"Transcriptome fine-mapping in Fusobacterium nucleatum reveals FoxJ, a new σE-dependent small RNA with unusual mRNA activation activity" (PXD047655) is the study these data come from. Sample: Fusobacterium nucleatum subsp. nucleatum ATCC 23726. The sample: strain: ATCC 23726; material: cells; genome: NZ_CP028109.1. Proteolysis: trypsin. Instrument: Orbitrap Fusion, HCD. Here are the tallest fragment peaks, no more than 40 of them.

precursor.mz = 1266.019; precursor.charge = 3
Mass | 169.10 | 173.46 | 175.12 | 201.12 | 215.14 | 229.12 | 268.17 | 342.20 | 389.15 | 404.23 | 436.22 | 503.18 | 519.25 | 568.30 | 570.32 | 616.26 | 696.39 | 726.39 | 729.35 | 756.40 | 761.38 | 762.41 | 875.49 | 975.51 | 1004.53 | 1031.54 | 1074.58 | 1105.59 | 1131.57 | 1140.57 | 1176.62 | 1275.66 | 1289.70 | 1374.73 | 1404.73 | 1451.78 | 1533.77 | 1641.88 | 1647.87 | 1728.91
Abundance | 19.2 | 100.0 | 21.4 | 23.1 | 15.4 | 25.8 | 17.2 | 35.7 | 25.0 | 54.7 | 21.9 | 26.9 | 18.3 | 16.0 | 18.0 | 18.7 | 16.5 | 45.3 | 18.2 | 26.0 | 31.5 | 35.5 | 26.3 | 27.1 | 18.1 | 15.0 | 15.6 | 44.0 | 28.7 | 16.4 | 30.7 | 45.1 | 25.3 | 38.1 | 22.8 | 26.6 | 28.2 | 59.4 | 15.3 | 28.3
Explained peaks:
175.12: y1 +R
404.23: y4 +GTA
519.25: y5 +D
761.38: y7 +LE
975.51: y9 +TI
1074.58: y10 +V
1275.66: y12 +SN
1374.73: y13 +V
1641.88: y16 +PAV
1728.91: y17 +S
229.12: b2 +ID
342.20: b3 +I
570.32: b5 +VE
756.40: b6 +W
1451.78: b12
726.39: b12++
201.12: a2
169.10: internal PA
215.14: internal TI
268.17: internal PAV
568.30: internal PVIEE
Proposed peptide: IDIVEWKPVIEEFVSAVLSPAVVSNVTILEDGTAR
Certainty: 90%
Mods: none
Intensity explained: 53%
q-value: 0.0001
Protein's organism: Fusobacterium nucleatum